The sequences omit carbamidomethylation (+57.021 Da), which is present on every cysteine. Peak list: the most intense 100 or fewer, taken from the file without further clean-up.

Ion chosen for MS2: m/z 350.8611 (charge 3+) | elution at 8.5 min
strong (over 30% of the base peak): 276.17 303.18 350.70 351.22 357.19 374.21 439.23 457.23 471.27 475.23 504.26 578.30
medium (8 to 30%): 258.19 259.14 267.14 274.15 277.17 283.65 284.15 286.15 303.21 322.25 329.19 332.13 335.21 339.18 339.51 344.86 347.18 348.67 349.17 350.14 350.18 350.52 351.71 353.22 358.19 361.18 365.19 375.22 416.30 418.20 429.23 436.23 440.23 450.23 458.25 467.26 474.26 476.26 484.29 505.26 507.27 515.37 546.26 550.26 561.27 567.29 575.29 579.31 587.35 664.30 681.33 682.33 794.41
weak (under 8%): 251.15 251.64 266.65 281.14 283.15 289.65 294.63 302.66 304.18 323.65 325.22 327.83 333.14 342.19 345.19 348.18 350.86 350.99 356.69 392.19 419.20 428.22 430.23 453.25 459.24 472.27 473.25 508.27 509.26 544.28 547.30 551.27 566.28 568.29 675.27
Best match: QKINQYTR, 99%
Modifications: none
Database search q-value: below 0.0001
From protein: Protein translocase subunit SecY (secY, A0A7Y4MSN3)
Residues: 112-119
Organism: Myxococcus xanthus
Neutral mass: 1049.561 Da
Peak annotations:
276.17 y2+
439.23 y3+
550.26 y4-NH3+
681.33 y5+
567.29 y4+
353.22 b3-NH3+
440.23 y3+ isotope
794.41 y6+
277.17 y2+ isotope
344.86 precursor-H2O+++
682.33 y5+ isotope
484.29 b4+
467.26 b4-NH3+
259.14 y2-NH3+
664.30 y5-NH3+
551.27 y4-NH3+ isotope
345.19 precursor-H2O+++ isotope
568.29 y4+ isotope
453.25 y7-NH3++
Likely interfering peptide: NLHAAAPAGAR/3 at m/z 350.19, with y3+ 303.18, b3+ 365.19, y4+ 374.21, b4+ 436.23, y5+ 471.27, b5+ 507.27, b6+ 578.30

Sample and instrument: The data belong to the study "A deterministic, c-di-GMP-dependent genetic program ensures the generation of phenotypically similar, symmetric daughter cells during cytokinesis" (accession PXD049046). The sample material stems from Myxococcus xanthus. The study asks how the diguanylate cyclase DmxA is recruited to the cell division site in Myxococcus xanthus and how its cytokinesis-timed c-di-GMP burst yields phenotypically similar daughter cells. Proximity labelling with miniTurbo-tagged baits (DmxA, FtsK) versus an sfGFP-miniTurbo control was used in cephalexin-treated cells to find divisome partners. Sample details: material: cells; treatment: biotin 100 µM and cephalexin 35 µg/ml; time: 4 h; medium: 1% CTT liquid medium; extract: streptavidin enrichment of biotinylated proteins, on-bead tryptic digest. Protein cleavage by trypsin. MS/MS on Orbitrap Exploris 480, fragmentation by HCD.